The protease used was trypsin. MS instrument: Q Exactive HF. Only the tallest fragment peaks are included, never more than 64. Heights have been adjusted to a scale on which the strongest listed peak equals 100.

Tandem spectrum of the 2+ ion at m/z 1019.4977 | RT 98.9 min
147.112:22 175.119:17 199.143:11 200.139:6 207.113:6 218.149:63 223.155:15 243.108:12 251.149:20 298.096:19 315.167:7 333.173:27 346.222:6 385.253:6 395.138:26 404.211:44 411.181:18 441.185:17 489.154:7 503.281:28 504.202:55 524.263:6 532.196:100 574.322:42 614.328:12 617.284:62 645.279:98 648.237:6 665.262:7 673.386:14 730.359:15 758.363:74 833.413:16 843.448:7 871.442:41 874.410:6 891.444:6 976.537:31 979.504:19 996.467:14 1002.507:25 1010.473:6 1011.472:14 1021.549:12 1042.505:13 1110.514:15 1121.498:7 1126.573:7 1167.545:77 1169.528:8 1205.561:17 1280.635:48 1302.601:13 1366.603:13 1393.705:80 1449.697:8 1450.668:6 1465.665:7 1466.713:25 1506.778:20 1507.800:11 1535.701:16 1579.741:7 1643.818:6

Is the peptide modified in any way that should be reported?
Yes, record carbamidomethylation on C3 and carbamidomethylation on C11.

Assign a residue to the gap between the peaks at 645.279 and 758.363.
The step is 113.084; leucine or isoleucine (L/I) has residue mass 113.084 and matches it.

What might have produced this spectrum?
AYC(+57.02)HILLGNYC(+57.02)VAVADAK 0.99

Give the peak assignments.
147.112 = y1 | 200.139 = y2-H2O | 207.113 = a2 | 218.149 = y2 | 223.155 = internal HI-CO | 251.149 = internal HI | 298.096 = internal C(+57.02)H | 315.167 = y3-H2O | 333.173 = y3 | 395.138 = b3 | 404.211 = y4 | 411.181 = internal C(+57.02)HI | 503.281 = y5 | 504.202 = a4 | 524.263 = internal C(+57.02)HIL | 532.196 = b4 | 574.322 = y6 | 617.284 = a5 | 645.279 = b5 | 673.386 = y7 | 758.363 = b6 | 833.413 = y8 | 843.448 = a7 | 871.442 = b7 | 996.467 = y9 | 1010.473 = parent-H2O^2+ | 1042.505 = b9 | 1110.514 = y10 | 1167.545 = y11 | 1205.561 = b10 | 1280.635 = y12 | 1393.705 = y13 | 1506.778 = y14 | 1535.701 = b13

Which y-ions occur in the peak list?
y1, y2, y3, y4, y5, y6, y7, y8, y9, y10, y11, y12, y13 and y14.

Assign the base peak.
Peak m/z 532.196 -> b4: the first 4 residues (AYCH), charge 1+.

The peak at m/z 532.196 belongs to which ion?
The peak at m/z 532.196 is b4: the first 4 residues (AYCH), charge 1+.

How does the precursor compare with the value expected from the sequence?
The m/z should be 1019.4979 in theory, so the error is -0.2 ppm.